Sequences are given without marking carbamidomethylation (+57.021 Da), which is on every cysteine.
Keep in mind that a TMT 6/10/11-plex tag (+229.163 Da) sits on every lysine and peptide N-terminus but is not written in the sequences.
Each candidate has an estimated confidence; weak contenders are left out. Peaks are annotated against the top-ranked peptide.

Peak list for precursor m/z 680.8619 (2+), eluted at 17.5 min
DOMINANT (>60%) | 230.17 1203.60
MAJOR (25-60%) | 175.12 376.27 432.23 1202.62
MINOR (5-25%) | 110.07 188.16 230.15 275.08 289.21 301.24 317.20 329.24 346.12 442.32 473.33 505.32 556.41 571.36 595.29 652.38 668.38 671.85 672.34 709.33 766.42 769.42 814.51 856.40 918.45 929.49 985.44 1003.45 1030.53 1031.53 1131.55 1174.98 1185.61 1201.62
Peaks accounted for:
376.27: y1
505.32: y2
668.38: y3
769.42: y4
856.40: b5
985.44: b6
671.85: prec-H2O 2+
672.34: prec-NH3 2+
230.17: tag ion
Candidates:
1. TNM[Oxidation]TYEK, 98%
PTMs: oxidation on M3; Formula: C53[13C]8H99N11[15N]2O19S; Theoretical neutral mass: 1359.7110 Da; Explained intensity: 33%; Cleavages seen: 4 of 6; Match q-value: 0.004; Residues the ladder does not order: T1-M3

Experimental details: This sample is of Gallus gallus origin. Experimental condition: strain: specific-pathogen-free chicken; material: bursa of Fabricius; fraction: 8. Proteolysis: trypsin. Spectra from Q Exactive Plus, fragmentation method HCD.